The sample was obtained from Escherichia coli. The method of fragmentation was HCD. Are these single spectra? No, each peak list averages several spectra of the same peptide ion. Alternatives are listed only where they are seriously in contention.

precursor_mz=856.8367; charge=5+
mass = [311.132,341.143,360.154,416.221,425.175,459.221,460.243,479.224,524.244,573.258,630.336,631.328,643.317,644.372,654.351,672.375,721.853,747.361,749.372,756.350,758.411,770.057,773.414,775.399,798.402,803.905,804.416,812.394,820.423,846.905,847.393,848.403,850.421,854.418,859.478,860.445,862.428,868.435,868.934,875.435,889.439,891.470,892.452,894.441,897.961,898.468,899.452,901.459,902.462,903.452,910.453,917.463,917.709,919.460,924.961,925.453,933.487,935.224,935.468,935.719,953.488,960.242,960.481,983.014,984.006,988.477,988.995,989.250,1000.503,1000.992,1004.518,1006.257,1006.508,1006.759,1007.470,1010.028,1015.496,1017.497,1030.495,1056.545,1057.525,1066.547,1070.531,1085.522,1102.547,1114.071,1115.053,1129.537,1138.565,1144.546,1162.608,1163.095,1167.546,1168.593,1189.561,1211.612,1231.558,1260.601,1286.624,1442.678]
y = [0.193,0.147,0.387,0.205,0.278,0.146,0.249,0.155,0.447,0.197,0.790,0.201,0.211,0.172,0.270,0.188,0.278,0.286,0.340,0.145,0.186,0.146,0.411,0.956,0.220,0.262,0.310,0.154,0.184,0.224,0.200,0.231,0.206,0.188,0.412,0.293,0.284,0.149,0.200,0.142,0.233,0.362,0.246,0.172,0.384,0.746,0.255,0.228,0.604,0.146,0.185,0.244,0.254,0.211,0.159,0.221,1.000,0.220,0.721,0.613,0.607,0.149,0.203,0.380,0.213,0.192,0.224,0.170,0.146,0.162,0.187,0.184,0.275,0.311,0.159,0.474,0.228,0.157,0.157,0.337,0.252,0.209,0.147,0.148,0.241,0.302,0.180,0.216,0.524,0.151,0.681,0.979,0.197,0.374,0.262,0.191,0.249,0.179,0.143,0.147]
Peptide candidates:
#1 EQANVALM[Oxidation]FLTGRDN[Deamidated]EVDKILGLEIGADDYITKPFNPR - fairly high
Chemical formula: C189H299N49O62S; Cleavages seen: 10 of 37; Species: Escherichia coli; Order not shown by the fragments: E1-V17, D18-K19, L21-G22, G26-I31, P34-R38
Marked peaks: 630.336 y5 | 758.411 y6 | 859.478 y7 | 747.361 y13²⁺ | 803.905 y14²⁺ | 868.435 y15²⁺ | 924.961 y16²⁺ | 1010.028 y18²⁺ | 1066.547 y19²⁺ | 953.488 b17²⁺ | 1000.992 y18-H2O²⁺ | 1057.525 y19-H2O²⁺ | 311.132 b3-H2O | 425.175 b4-H2O | 524.244 b5-H2O | 631.328 y5 13C | 804.416 y14²⁺ 13C | 868.934 y15²⁺ 13C | 925.453 y16²⁺ 13C